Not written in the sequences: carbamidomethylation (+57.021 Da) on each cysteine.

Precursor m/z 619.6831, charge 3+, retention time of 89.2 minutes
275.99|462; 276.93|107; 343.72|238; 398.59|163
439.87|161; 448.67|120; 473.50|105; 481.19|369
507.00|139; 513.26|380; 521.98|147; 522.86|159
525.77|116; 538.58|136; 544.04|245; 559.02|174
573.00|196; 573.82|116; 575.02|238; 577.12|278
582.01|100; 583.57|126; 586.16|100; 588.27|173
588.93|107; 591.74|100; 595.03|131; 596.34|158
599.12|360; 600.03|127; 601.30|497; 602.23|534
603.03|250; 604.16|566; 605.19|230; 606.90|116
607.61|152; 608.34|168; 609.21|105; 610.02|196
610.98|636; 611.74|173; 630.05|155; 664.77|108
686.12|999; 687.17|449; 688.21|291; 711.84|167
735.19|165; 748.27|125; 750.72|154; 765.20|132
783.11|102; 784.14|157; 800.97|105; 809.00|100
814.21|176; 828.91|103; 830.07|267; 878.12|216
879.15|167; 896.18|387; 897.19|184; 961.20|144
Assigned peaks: 686.12 = y6; 814.21 = y7; 961.20 = y8; 481.19 = y8^2; 599.12 = b5; 783.11 = b7; 896.18 = b8; 448.67 = b8^2; 521.98 = b9^2; 586.16 = b10^2; 582.01 = b5-NH3; 765.20 = b7-H2O; 513.26 = b9-H2O^2; 600.03 = b5 M+1; 687.17 = y6 M+1; 897.19 = b8 M+1
Likeliest peptide: EPPQFIALFQPMVVLK (prob. 0.70)

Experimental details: The digestion used trypsin. Fragmentation | CID. Expect fragment mass errors of up to 0.5 m/z.